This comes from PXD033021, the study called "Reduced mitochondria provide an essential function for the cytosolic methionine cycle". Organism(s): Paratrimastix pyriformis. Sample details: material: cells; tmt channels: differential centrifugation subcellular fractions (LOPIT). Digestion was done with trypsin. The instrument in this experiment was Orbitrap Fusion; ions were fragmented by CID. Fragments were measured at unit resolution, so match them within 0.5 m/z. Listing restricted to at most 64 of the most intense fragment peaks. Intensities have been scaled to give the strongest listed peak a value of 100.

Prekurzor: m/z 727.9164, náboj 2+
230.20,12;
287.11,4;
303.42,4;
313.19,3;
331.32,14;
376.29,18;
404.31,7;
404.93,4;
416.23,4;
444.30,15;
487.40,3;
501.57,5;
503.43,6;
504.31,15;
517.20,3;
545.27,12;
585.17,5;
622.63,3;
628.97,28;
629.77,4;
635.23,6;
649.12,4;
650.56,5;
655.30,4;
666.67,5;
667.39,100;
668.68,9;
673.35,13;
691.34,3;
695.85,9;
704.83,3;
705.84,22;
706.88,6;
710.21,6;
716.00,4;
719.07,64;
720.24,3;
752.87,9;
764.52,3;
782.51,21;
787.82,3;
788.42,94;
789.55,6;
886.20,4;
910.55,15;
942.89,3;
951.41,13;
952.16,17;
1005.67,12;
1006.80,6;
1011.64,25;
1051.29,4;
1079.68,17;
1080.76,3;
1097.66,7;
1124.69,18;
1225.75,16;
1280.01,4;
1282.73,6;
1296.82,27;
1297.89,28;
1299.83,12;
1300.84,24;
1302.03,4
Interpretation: (tmt)-TLTQDYQK(tmt)
Conf.: 0.99
Calculated mass: 1453.8182 Da
Intensity explained: 58%
Cleavages seen: 7 of 7
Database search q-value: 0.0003
Taxon: Paratrimastix pyriformis
Observed mass: 1453.818 Da
Annotation: y3 667.39, b5 788.42, p-H2O++ 719.07, y6 1011.64, y4 782.51, y7 1124.69, y1 376.29, b7 1079.68, y5 910.55, y2 504.31, b2 444.30, b1 331.32, b6 951.41, b4 673.35, b3 545.27, b5 M+1 789.55, a2 416.23, b4-H2O 655.30, a1 303.42, b7 M+1 1080.76, y4-H2O 764.52, y2-NH3 487.40